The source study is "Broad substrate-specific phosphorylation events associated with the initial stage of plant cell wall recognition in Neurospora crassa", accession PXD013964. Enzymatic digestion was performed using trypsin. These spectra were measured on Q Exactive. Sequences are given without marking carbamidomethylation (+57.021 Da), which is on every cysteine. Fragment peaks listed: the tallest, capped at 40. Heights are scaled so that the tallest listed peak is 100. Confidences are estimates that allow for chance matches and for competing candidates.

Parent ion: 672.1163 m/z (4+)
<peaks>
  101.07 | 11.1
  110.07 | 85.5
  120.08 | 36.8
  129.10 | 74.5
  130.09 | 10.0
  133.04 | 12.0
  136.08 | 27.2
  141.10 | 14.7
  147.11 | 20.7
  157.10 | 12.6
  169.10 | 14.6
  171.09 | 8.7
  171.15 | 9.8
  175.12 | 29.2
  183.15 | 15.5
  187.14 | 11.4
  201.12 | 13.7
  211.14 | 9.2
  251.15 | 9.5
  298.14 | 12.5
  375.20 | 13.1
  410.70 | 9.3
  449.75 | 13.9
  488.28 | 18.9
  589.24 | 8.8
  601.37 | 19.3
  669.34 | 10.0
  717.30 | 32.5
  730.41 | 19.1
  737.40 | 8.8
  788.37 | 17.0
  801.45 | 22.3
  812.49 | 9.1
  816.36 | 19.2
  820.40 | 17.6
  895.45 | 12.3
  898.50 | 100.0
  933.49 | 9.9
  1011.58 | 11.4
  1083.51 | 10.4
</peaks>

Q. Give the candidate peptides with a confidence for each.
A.
* GVGPEKDHIYLQLSHLPAEILAER (almost certain)

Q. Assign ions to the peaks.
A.
y1	175.12
y3	375.20
y4	488.28
y5	601.37
y6	730.41
y7	801.45
y8	898.50
y8^2+	449.75
y9	1011.58
b2	157.10
b8	820.40
b8^2+	410.70
b12^2+	669.34
a2	129.10
int. PA-28	141.10
int. PA	169.10
int. LP-28	183.15
int. LS	201.12
int. LP	211.14
int. HI	251.15
int. PAE	298.14
imm. Q	101.07
imm. H	110.07
imm. Y	136.08

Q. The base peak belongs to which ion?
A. m/z 898.50 = y8; the last 8 residues (PAEILAER), charge 1+.

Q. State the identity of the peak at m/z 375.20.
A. m/z 375.20 represents y3, namely the last 3 residues (AER), charge 1+.

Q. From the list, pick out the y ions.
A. y1, y3, y4, y5, y6, y7, y8 and y9.

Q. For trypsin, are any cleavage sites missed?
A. missed=1; after K6.